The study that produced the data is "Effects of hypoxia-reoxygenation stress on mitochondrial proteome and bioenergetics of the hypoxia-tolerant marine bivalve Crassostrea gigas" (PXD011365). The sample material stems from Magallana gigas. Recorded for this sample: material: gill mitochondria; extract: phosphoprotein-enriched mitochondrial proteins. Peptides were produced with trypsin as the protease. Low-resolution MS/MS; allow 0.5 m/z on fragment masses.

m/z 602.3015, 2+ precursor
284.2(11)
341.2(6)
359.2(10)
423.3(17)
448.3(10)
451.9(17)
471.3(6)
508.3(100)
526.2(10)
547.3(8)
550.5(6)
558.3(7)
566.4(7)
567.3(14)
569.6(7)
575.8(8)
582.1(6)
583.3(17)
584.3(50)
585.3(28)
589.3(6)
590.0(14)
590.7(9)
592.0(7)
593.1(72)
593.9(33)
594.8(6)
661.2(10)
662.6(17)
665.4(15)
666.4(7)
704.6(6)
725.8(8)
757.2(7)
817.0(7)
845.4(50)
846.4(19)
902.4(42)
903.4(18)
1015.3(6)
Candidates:
* STLGPSNVDSAR 0.99
Modified residues: none
Calculated mass: 1202.5891 Da
Share of listed intensity explained: 55%
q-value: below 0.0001
Order not fixed by the main ion series: S1-T2, P5-S6, D9-R12
Fragment matches: {"508.3": "y10++", "593.1": "parent-H2O++", "845.4": "y8", "902.4": "y9", "846.4": "y8 isotope", "903.4": "y9 isotope", "451.9": "y9++", "423.3": "y8++", "284.2": "b3-H2O", "448.3": "y4", "661.2": "y6", "359.2": "b4", "547.3": "y5", "341.2": "b4-H2O"}